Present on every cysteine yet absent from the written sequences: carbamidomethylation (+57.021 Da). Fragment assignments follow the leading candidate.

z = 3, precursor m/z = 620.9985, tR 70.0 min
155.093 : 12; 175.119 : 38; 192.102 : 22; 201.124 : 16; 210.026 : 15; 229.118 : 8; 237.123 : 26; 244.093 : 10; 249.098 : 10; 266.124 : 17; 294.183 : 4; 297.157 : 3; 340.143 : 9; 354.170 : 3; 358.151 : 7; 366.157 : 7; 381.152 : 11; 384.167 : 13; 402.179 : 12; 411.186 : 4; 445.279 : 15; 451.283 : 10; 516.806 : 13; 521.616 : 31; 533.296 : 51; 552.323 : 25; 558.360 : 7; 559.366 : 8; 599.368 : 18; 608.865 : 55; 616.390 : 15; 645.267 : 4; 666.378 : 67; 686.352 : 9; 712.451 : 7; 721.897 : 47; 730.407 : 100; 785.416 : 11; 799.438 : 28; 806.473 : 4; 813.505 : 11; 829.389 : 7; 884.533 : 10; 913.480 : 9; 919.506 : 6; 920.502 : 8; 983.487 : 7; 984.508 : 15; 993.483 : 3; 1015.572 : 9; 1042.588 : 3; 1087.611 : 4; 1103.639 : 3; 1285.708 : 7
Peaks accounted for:
y1 +R: 175.119
y5: 616.390
y8++ +ATI: 451.283
y9++ +M: 516.806
y10 +A: 1103.639
y10++: 552.323
y11++ +I: 608.865
y12++ +D: 666.378
y13++ +Q: 730.407
b3 +YTH: 402.179
b5 +QD: 645.267
b7 +IA: 829.389
y5-NH3: 599.368
y6-NH3: 712.451
y8-NH3: 884.533
y9-NH3: 1015.572
y13-NH3++: 721.897
b3-H2O: 384.167
a2: 237.123
DI-CO internal: 201.124
DI internal: 229.118
QD internal: 244.093
HQ internal: 266.124
HQD internal: 381.152
Peptide candidates:
  YTHQDIAMATITALRR (0.99)
Modified residues: none
Molecular formula: C80H133N25O24S
Calculated monoisotopic mass: 1859.9676 Da
Precursor mass error: +3.3 ppm
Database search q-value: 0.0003
Residues the ladder does not order: Y1-H3, A9-I11, T12-R15

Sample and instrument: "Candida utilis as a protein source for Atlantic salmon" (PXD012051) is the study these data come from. Derived from Salmo salar. Sample details: material: blood plasma. The peptides come from proteins digested with trypsin. Acquisition was done on Q Exactive.